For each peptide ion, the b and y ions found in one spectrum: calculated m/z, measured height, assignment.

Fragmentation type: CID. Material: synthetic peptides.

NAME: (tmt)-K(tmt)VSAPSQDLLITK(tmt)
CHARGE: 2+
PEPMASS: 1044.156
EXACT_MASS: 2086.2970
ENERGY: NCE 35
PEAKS
376.276 = 19 [y1], 477.323 = 49 [y2], 587.428 = 56 [b1], 590.407 = 31 [y3], 636.372 = 38 [b8 2+], 657.895 = 2 [y10 2+], 686.497 = 31 [b2], 692.914 = 28 [b9 2+], 703.492 = 19 [y4], 749.456 = 40 [b10 2+],
773.529 = 29 [b3], 805.998 = 12 [b11 2+], 816.576 = 100 [y5], 844.566 = 67 [b4], 856.522 = 6 [b12 2+], 931.603 = 9 [y6], 941.618 = 2 [b5], 1028.651 = 4 [b6], 1059.661 = 3 [y7], 1146.693 = 5 [y8],
1156.709 = 9 [b7], 1243.746 = 90 [y9], 1271.736 = 93 [b8], 1314.783 = 24 [y10], 1384.820 = 22 [b9], 1401.815 = 50 [y11], 1497.904 = 42 [b10], 1500.883 = 41 [y12], 1610.988 = 54 [b11], 1712.036 = 13 [b12]

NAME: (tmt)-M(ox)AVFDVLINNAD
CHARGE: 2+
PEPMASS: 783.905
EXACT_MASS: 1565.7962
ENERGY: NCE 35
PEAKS
319.125 = 5 [y3], 433.168 = 29 [y4], 546.252 = 24 [y5], 547.311 = 20 [b3], 659.336 = 46 [y6], 694.380 = 12 [b4], 758.404 = 7 [y7], 809.406 = 10 [b5], 873.431 = 7 [y8], 908.475 = 73 [b6],
1020.500 = 12 [y9], 1021.559 = 76 [b7], 1134.643 = 100 [b8], 1248.686 = 15 [b9]

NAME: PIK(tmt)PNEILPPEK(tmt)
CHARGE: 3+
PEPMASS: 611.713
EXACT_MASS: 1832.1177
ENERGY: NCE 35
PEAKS
301.689 = 8 [y3 2+], 350.216 = 50 [y4 2+], 376.276 = 11 [y1], 390.252 = 1 [b5 2+], 406.758 = 2 [y5 2+], 454.774 = 12 [b6 2+], 463.300 = 5 [y6 2+], 505.318 = 7 [y2], 511.316 = 19 [b7 2+], 527.821 = 3 [y7 2+],
568.402 = 100 [b3], 584.842 = 17 [y8 2+], 602.371 = 22 [y3], 633.369 = 3 [y9 2+], 664.911 = 2 [b10 2+], 665.455 = 3 [b4], 699.424 = 79 [y4], 729.432 = 9 [b11 2+], 779.498 = 1 [b5], 811.998 = 2 [y10 2+],
812.508 = 8 [y5], 908.540 = 1 [b6], 925.592 = 3 [y6], 1021.624 = 3 [b7], 1134.708 = 19 [b8]

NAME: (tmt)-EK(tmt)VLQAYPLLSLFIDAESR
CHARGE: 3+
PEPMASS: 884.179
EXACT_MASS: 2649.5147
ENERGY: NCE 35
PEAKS
262.151 = 3 [y2], 358.739 = 2 [b2 2+], 359.213 = 2 [b1], 391.194 = 1 [y3], 408.273 = 5 [b3 2+], 462.231 = 13 [y4], 464.815 = 10 [b4 2+], 475.751 = 2 [y8 2+], 528.845 = 41 [b5 2+], 564.363 = 88 [b6 2+],
577.258 = 8 [y5], 632.351 = 37 [y11 2+], 645.895 = 100 [b7 2+], 680.877 = 6 [y12 2+], 690.342 = 10 [y6], 694.421 = 8 [b8 2+], 716.471 = 1 [b2], 750.963 = 40 [b9 2+], 762.409 = 5 [y13 2+], 797.927 = 1 [y14 2+],
807.505 = 25 [b10 2+], 815.539 = 3 [b3], 837.410 = 27 [y7], 851.021 = 16 [b11 2+], 861.957 = 28 [y15 2+], 907.563 = 4 [b12 2+], 918.499 = 1 [y16 2+], 928.623 = 3 [b4], 950.494 = 12 [y8], 968.033 = 2 [y17 2+],
981.097 = 15 [b13 2+], 1037.526 = 35 [y9], 1056.682 = 5 [b5], 1095.153 = 20 [b15 2+], 1127.719 = 8 [b6], 1130.672 = 3 [b16 2+], 1146.662 = 3 [y18 2+], 1150.610 = 16 [y10], 1195.193 = 11 [b17 2+], 1238.709 = 2 [b18 2+],
1263.694 = 7 [y11], 1290.782 = 23 [b7], 1360.747 = 74 [y12], 1500.919 = 1 [b9], 1523.810 = 6 [y13], 1594.848 = 4 [y14], 1614.003 = 1 [b10], 1722.906 = 2 [y15]

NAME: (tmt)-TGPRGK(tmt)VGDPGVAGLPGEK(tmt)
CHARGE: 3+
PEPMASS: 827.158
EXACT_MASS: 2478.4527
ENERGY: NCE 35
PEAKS
376.276 = 3 [y1], 562.340 = 1 [y3], 606.385 = 2 [b8 2+], 641.393 = 1 [b4], 659.393 = 16 [y4], 663.367 = 100 [y12 2+], 740.935 = 1 [b11 2+], 772.477 = 1 [y5], 790.470 = 4 [b12 2+], 854.499 = 4 [b14 2+],
900.535 = 2 [y7], 911.041 = 9 [b15 2+], 1052.599 = 2 [b18 2+], 1153.678 = 36 [y10], 1154.741 = 19 [b7], 1326.789 = 2 [b9]

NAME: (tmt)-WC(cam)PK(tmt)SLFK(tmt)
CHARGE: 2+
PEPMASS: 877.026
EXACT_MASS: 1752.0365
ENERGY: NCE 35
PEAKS
376.276 = 30 [y1], 416.250 = 34 [b1], 515.799 = 3 [b4 2+], 523.344 = 24 [y2], 540.863 = 1 [y5 2+], 559.315 = 6 [b5 2+], 576.280 = 43 [b2], 589.389 = 52 [y6 2+], 615.857 = 13 [b6 2+], 636.428 = 11 [y3],
669.404 = 78 [y7 2+], 673.333 = 2 [b3], 689.391 = 21 [b7 2+], 723.460 = 25 [y4], 1030.591 = 16 [b4], 1080.718 = 7 [y5], 1117.623 = 11 [b5], 1177.771 = 100 [y6], 1230.707 = 23 [b6], 1337.802 = 69 [y7],
1377.775 = 30 [b7]

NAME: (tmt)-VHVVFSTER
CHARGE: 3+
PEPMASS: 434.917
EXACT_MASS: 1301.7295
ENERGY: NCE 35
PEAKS
175.119 = 2 [y1], 233.652 = 11 [b2 2+], 283.187 = 69 [b3 2+], 304.162 = 1 [y2], 320.158 = 5 [y5 2+], 329.239 = 3 [b1], 332.721 = 87 [b4 2+], 369.693 = 8 [y6 2+], 405.209 = 8 [y3], 406.255 = 20 [b5 2+],
419.227 = 8 [y7 2+], 449.771 = 2 [b6 2+], 466.298 = 61 [b2], 492.241 = 30 [y4], 564.816 = 3 [b8 2+], 565.366 = 36 [b3], 639.310 = 100 [y5], 664.434 = 7 [b4], 738.378 = 26 [y6], 837.446 = 1 [y7]

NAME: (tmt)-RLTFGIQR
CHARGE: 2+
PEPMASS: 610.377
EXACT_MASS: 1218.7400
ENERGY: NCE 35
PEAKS
175.119 = 13 [y1], 303.178 = 6 [y2], 361.203 = 1 [y6 2+], 374.239 = 1 [b4 2+], 386.271 = 34 [b1], 402.750 = 9 [b5 2+], 416.262 = 3 [y3], 459.292 = 11 [b6 2+], 473.283 = 9 [y4], 499.355 = 4 [b2],
523.321 = 100 [b7 2+], 600.403 = 14 [b3], 620.352 = 10 [y5], 721.399 = 23 [y6], 747.471 = 4 [b4], 804.493 = 10 [b5], 834.483 = 89 [y7], 917.577 = 27 [b6], 1045.636 = 93 [b7]

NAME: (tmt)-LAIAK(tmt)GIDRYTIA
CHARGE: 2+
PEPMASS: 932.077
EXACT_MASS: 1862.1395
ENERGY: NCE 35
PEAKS
343.254 = 12 [b1], 414.291 = 14 [b2], 426.235 = 1 [y7 2+], 506.850 = 4 [b6 2+], 527.375 = 12 [b3], 563.392 = 2 [b7 2+], 598.413 = 7 [b4], 620.905 = 17 [b8 2+], 623.351 = 63 [y5], 633.374 = 5 [y9 2+],
668.893 = 7 [y10 2+], 698.956 = 24 [b9 2+], 725.435 = 6 [y11 2+], 738.378 = 10 [y6], 760.954 = 8 [y12 2+], 780.487 = 18 [b10 2+], 831.011 = 47 [b11 2+], 851.462 = 22 [y7], 887.553 = 100 [b12 2+], 908.484 = 23 [y8],
955.670 = 11 [b5], 1012.692 = 4 [b6], 1125.776 = 7 [b7], 1240.803 = 64 [b8], 1265.741 = 9 [y9], 1336.779 = 18 [y10], 1449.863 = 9 [y11], 1520.900 = 14 [y12]